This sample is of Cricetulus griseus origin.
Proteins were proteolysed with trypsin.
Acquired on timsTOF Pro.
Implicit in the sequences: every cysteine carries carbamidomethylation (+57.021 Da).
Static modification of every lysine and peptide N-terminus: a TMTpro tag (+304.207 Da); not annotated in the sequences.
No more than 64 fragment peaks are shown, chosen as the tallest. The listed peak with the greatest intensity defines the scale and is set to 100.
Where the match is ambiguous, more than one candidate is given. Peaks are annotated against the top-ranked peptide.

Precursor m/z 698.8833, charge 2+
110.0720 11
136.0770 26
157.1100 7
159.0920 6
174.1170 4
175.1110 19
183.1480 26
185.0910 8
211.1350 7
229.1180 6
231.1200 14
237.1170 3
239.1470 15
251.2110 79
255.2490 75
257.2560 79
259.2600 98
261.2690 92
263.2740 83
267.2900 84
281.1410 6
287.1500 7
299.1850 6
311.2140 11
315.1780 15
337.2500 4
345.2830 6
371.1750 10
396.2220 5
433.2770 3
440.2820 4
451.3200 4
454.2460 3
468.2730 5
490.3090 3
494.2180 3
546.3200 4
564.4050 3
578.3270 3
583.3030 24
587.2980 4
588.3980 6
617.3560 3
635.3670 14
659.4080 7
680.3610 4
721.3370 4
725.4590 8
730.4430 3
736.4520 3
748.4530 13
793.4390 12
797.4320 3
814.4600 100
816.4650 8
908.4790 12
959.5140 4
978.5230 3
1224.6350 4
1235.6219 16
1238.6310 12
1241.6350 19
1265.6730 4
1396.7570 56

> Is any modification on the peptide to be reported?
No, none to report.

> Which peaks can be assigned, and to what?
  814.4600 y_7
  468.2730 b_1 +Y
  583.3030 b_2 +D
  680.3610 b_3 +P
  793.4390 b_4 +I
  978.5230 b_6 +NA
  157.1100 y_1-H2O
  587.2980 y_5-NH3
  797.4320 y_7-NH3
  440.2820 a_1
  1396.7570 precursor
  136.0770 imm(Y)

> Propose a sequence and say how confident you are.
YDPINAMLR
Confidence in the match: 0.99
Likely interfering peptide: GPSLQGDLAMSGDIK, charge 3, m/z 699.72; its peaks: y_1 451.3200, b_3 546.3200, y_2 564.4050, b_4 659.4080, y_4 736.4520, b_7 959.5140